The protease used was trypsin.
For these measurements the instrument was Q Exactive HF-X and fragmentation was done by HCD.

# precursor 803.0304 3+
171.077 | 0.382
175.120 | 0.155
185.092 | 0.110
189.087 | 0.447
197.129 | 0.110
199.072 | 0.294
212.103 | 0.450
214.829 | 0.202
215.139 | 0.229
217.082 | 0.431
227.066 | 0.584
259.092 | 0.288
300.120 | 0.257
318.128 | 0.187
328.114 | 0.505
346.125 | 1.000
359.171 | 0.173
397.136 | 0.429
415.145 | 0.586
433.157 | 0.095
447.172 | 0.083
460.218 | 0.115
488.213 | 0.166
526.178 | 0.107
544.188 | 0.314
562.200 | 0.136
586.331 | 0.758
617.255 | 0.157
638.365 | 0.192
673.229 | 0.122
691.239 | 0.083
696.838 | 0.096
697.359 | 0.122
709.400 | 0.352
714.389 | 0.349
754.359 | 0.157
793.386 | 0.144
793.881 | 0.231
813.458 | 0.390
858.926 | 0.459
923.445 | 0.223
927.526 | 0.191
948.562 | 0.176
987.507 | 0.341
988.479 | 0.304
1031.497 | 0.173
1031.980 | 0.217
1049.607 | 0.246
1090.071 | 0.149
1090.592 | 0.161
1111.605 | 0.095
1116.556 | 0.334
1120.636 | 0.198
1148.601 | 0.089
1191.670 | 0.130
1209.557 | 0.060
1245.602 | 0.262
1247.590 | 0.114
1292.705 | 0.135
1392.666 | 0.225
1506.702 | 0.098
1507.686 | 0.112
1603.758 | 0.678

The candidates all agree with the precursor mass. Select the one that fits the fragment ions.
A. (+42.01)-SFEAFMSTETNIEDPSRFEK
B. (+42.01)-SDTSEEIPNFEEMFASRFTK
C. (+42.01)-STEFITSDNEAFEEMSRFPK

B
b and y ion matches: 0 for A, 16 for B and 0 for C.

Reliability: very strong, 99%
Peaks accounted for: internal TS-H2O (171.077), internal TS (189.087), internal PN (212.103), a2+ (217.082), b2-H2O+ (227.066), internal EE (259.092), a3+ (318.128), b3-H2O+ (328.114), b3+ (346.125), internal PNF (359.171), b4-H2O+ (415.145), b4+ (433.157), internal TSEE (447.172), internal PNFE (488.213), b5-H2O+ (544.188), b5+ (562.200), internal PNFEE (617.255), y5+ (638.365), b6-H2O+ (673.229), b6+ (691.239), y11++ (696.838), y6+ (709.400), y13-H2O++ (793.386), y13-NH3++ (793.881), y14++ (858.926), y15++ (923.445), y8+ (987.507), y17++ (1031.497), y9+ (1116.556), y10+ (1245.602), y11+ (1392.666), y12+ (1506.702), y13+ (1603.758)